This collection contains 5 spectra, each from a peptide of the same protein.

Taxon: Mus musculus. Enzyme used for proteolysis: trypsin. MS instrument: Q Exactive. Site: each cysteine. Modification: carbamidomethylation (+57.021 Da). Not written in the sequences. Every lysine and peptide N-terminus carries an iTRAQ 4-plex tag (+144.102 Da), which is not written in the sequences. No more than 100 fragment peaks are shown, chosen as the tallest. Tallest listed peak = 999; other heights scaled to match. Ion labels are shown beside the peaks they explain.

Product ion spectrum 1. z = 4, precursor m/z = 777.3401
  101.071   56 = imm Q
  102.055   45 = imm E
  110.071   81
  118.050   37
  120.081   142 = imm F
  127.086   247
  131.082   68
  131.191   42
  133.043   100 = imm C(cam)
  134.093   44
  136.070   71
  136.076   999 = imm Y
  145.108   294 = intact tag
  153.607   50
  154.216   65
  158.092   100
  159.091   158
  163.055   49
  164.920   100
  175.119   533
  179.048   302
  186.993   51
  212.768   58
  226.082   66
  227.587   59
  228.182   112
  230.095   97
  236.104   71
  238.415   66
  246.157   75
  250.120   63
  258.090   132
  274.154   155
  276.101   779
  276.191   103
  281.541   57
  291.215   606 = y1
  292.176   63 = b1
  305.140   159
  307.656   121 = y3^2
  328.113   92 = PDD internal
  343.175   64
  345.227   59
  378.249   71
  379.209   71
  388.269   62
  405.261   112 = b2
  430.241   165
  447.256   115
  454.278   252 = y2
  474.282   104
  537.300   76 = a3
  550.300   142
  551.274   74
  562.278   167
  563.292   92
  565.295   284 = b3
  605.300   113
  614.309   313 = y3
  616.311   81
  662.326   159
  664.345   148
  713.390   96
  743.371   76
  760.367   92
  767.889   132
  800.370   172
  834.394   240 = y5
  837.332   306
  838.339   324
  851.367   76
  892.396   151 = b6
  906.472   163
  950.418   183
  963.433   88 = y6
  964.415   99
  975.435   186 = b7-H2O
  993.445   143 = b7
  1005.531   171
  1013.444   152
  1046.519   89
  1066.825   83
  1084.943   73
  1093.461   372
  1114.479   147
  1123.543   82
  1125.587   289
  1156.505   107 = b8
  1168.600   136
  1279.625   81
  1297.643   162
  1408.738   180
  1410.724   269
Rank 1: FICPDDTYLQDGTPCSEEGYCYK (prob. 0.99)

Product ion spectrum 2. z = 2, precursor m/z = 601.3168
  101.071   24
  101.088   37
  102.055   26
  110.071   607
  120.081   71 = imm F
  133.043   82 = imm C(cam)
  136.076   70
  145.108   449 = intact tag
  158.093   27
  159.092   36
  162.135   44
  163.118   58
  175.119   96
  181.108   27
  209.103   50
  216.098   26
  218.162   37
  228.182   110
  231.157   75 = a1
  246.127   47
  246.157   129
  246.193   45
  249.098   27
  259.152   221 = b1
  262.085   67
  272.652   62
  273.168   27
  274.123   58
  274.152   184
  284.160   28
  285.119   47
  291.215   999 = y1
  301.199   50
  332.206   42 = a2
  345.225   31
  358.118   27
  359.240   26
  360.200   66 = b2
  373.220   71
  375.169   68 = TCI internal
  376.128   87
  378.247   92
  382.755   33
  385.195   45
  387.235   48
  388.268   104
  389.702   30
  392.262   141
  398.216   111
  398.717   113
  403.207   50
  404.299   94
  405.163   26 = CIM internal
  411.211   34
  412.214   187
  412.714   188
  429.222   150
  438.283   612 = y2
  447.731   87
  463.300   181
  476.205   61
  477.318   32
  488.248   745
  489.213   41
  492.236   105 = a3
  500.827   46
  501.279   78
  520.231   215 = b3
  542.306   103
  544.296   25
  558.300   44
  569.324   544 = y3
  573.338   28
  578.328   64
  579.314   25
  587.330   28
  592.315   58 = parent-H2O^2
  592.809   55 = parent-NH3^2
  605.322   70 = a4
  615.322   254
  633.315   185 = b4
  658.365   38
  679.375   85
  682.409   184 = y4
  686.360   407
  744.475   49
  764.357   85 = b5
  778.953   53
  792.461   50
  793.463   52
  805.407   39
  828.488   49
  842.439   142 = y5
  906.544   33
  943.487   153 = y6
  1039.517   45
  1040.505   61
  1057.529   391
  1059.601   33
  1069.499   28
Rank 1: NTCIMFK (prob. 0.99)

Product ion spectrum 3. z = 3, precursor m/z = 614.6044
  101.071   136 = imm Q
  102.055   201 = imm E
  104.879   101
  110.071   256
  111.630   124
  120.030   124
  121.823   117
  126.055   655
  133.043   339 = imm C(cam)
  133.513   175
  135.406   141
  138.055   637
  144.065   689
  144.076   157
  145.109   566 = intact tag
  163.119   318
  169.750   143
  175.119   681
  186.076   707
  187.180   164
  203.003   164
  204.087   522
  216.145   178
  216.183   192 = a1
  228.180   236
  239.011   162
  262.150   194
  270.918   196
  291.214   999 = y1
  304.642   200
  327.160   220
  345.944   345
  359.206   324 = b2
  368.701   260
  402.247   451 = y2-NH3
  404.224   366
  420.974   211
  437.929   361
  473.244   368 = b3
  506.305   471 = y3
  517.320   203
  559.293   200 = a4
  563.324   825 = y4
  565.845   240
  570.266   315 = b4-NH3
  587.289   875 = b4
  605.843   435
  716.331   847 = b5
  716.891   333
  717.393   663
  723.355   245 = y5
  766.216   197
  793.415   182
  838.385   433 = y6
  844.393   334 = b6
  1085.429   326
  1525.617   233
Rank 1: VDNNEQCDCGSQK (prob. 0.99)

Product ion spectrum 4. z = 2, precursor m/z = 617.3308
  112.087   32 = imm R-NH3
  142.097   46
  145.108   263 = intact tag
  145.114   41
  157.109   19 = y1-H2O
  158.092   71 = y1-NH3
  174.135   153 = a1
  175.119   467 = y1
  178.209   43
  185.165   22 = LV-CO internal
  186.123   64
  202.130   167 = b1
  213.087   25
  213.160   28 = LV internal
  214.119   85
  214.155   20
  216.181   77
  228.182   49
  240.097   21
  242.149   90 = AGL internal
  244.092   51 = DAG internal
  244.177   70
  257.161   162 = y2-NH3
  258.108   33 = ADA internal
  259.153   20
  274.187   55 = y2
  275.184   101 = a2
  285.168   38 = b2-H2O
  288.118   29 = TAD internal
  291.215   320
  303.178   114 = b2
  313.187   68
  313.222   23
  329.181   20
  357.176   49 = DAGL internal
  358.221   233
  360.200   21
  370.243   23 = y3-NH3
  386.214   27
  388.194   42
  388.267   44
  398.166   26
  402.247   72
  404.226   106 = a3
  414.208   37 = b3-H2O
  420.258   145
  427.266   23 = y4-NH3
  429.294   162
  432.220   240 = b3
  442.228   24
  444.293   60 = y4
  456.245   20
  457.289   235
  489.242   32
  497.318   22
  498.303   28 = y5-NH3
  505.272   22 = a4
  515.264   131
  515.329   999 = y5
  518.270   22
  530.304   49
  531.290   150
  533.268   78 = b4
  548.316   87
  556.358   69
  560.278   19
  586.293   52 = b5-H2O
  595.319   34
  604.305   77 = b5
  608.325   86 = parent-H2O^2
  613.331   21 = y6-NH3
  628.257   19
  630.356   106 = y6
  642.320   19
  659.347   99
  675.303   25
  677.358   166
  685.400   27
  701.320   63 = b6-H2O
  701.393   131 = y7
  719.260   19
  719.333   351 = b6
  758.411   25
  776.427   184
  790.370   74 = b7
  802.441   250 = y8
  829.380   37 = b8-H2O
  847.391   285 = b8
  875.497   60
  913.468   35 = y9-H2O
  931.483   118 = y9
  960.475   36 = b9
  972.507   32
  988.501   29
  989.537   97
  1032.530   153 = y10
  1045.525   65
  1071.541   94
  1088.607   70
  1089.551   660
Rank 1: GTETADAGLVR (prob. 0.99)

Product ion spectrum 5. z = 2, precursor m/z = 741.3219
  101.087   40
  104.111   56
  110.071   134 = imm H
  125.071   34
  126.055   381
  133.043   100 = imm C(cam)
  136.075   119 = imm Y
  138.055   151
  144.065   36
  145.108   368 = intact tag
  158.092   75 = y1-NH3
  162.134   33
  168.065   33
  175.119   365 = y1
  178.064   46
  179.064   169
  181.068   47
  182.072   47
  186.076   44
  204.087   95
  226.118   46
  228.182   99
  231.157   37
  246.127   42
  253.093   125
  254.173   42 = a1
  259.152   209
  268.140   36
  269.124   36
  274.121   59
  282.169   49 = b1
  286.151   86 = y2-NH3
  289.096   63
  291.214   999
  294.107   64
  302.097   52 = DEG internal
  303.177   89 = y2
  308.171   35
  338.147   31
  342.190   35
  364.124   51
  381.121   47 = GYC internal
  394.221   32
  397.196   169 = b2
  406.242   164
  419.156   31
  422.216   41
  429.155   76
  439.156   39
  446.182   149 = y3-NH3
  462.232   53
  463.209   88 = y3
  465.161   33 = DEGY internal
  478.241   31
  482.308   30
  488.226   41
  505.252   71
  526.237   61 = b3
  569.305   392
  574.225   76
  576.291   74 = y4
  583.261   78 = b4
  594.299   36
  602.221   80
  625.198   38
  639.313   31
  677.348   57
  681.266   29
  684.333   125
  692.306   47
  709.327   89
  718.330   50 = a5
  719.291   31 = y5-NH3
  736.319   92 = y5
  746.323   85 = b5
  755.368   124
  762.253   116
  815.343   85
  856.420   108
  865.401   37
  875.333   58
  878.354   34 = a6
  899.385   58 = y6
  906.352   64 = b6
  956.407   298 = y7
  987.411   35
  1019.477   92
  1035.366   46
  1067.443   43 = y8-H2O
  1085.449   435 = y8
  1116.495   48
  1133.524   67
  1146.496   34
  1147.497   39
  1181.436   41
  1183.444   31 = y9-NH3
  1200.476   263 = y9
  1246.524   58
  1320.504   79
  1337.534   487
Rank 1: HDEGYCICQR (prob. 0.99)

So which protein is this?
Adam6 protein (Adam6a, Q32NZ3).

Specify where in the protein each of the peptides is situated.
HDEGYCICQR (358-367), NTCIMFK (369-375), VDNNEQCDCGSQK (426-438), FICPDDTYLQDGTPCSEEGYCYK (494-516), GTETADAGLVR (611-621).

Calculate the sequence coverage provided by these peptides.
64 of 759 residues (8%).